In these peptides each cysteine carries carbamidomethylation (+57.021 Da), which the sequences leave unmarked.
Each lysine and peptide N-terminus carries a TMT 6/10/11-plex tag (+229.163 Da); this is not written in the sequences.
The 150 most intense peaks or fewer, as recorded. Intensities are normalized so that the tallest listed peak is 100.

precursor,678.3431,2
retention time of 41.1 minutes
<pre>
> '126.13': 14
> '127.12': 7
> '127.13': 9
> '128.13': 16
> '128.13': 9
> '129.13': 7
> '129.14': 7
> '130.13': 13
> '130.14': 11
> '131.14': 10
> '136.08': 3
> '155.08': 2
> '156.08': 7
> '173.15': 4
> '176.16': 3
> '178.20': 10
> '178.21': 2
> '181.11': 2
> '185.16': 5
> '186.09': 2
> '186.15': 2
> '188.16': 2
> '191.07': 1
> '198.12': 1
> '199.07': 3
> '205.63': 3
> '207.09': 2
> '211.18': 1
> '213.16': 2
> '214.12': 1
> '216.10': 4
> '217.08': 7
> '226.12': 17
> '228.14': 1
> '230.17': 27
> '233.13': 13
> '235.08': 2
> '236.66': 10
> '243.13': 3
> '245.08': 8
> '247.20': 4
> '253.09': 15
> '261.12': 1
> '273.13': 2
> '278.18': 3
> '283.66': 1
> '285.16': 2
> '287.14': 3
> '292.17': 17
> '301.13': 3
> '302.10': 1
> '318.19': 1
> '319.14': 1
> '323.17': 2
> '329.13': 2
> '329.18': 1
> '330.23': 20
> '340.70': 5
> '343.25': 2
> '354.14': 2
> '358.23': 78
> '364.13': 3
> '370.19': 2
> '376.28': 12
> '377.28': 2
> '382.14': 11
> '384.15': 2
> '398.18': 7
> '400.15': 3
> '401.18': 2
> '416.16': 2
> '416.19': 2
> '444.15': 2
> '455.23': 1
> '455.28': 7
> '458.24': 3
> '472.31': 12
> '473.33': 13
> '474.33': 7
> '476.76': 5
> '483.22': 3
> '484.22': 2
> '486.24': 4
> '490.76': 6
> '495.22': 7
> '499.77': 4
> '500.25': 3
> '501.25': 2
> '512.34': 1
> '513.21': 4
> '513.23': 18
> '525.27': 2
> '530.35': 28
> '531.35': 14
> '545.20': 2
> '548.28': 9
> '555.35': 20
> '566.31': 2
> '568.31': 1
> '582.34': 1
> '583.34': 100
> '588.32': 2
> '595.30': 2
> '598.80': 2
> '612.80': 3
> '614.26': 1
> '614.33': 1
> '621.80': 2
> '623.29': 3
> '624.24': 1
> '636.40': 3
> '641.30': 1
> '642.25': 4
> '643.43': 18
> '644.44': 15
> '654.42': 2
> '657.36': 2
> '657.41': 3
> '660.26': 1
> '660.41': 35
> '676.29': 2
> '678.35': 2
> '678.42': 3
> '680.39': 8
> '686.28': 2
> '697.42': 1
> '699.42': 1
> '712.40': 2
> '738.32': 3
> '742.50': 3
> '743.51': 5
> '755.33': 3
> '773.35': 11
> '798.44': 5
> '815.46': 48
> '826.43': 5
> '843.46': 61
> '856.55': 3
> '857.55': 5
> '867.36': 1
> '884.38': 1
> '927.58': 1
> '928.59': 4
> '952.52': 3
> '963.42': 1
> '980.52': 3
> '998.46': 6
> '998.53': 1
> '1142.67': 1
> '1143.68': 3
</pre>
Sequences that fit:
1) QPQPYHN(+0.98)EL - 0.99
Precursor error: -0.3 ppm | Matched intensity: 64% | Cleavages seen: 8 of 8 | Organism: Mus musculus | Stretches of unproven order: none
Fragment assignments: y4 at 513.23 | y5 at 676.29 | y6 at 773.35 | y8 at 998.46 | b1 at 358.23 | b2 at 455.28 | b3 at 583.34 | b4 at 680.39 | b5 at 843.46 | b6 at 980.52 | b6^2+ at 490.76 | b7^2+ at 548.28 | b8^2+ at 612.80 | y2-H2O at 243.13 | y4-H2O at 495.22 | y6-H2O at 755.33 | y7-NH3 at 884.38 | b3-NH3 at 566.31 | b5-NH3 at 826.43 | a1 at 330.23 | a3 at 555.35 | a5 at 815.46 | a6 at 952.52 | parent^2+ at 678.35 | internal PQ-CO at 198.12 | internal N(+0.98)E-CO at 217.08 | internal PQ at 226.12 | internal PY-CO at 233.13 | internal N(+0.98)E at 245.08 | internal HN(+0.98) at 253.09 | internal PY at 261.12 | internal YH-CO at 273.13 | internal YH at 301.13 | internal PQP at 323.17 | internal HN(+0.98)E-H2O at 364.13 | internal HN(+0.98)E at 382.14 | internal PYH at 398.18 | internal YHN(+0.98) at 416.16 | internal PQPY at 486.24 | internal PYHN(+0.98) at 513.21 | internal YHN(+0.98)E at 545.20 | internal PQPYH at 623.29 | internal PYHN(+0.98)E at 642.25 | internal PQPYHN(+0.98) at 738.32 | Imm-Y at 136.08 | cleaved tag at 230.17 | reporter at 126.13 | reporter at 127.12 | reporter at 127.13 | reporter at 128.13 | reporter at 128.13 | reporter at 129.13 | reporter at 129.14 | reporter at 130.13 | reporter at 130.14 | reporter at 131.14

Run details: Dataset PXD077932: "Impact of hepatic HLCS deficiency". Organism of origin: Mus musculus. Experimental condition: run type: fraction series; material: liver; genotype: Hlcs floxed; time: 24 h fasted; tmt mix: eGFP-injected control and iCre-injected Hlcs liver knockout; fraction: 4. Protease for the digest: trypsin. Instrument: Orbitrap Fusion Lumos; fragmentation: HCD.